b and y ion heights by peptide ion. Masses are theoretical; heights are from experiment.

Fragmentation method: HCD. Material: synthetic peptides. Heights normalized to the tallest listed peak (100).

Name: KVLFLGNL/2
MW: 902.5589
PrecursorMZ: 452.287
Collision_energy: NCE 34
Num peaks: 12
132.1019 55 y1
228.1707 13 b2
246.1448 26 y2
301.2072 4 b5^2
303.1663 11 y3
341.2547 44 b3
416.2504 6 y4
488.3231 100 b4
563.3188 9 y5
601.4072 46 b5
658.4286 35 b6
772.4716 30 b7

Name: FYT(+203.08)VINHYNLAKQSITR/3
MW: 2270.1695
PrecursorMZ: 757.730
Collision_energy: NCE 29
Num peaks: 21
175.1190 15 y1
276.1666 9 y2
311.1390 44 b2
366.7218 4 y6^2
389.2507 4 y3
402.2403 3 y7^2
476.2827 21 y4
597.3355 5 y10^2
604.3413 37 y5
665.8649 33 y11^2
722.8864 60 y12^2
732.4363 27 y6
779.4285 100 y13^2
803.4734 27 y7
828.9626 64 y14^2
916.5574 9 y8
1030.6003 30 y9
1193.6637 39 y10
1330.7227 28 y11
1444.7655 34 y12
1557.8496 11 y13

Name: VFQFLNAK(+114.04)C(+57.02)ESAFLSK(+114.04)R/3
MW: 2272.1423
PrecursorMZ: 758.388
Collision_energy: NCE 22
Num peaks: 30
175.1190 8 y1
247.1441 31 b2
375.2027 37 b3
382.7243 4 y5^2
417.2568 4 y2
418.2429 2 y6^2
461.7589 3 y7^2
504.2889 30 y3
522.2711 13 b4
606.2955 14 y9^2
611.8055 3 b9^2
617.3729 27 y4
635.3552 17 b5
719.8428 4 b11^2
727.3644 20 y10^2
755.3614 10 b12^2
762.8830 24 y11^2
764.4413 42 y5
819.9045 55 y12^2
828.8956 8 b13^2
835.4785 21 y6
876.4465 66 y13^2
885.4376 8 b14^2
922.5105 19 y7
949.9807 100 y14^2
1014.0100 88 y15^2
1051.5531 8 y8
1062.5731 5 b8
1087.5442 15 y16^2
1211.5837 10 y9

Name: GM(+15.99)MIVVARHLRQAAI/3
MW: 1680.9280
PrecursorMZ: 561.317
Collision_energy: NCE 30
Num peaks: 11
132.1019 3 y1
205.0641 22 b2
336.1046 9 b3
449.1887 2 b4
518.3121 4 y9^2
567.8464 13 y10^2
617.3806 54 y11^2
673.9226 46 y12^2
739.4428 100 y13^2
775.9240 3 b14^2
808.4788 2 y7